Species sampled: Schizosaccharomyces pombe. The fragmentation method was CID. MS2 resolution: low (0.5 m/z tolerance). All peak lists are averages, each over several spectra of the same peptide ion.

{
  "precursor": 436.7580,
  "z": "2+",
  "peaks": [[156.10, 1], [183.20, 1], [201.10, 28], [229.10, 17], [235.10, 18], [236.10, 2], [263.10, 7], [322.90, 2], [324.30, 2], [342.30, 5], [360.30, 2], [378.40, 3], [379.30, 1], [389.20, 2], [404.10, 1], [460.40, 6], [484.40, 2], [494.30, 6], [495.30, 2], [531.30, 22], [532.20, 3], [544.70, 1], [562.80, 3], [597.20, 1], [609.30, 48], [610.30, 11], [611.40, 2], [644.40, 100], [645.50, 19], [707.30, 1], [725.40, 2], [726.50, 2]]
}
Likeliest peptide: DILAALEK (prob. 99%)
Chemical formula: C39H69N9O13; Calculated mass: 871.5015 Da; Intensity explained: 62%; Residues whose order the peaks leave open: D1-I2, A5-K8
Peak labels:
  644.40 y6+
  201.10 a2+
  531.30 y5+
  645.50 y6+ M+1
  229.10 b2+
  460.40 y4+
  342.30 b3+
  532.20 y5+ M+1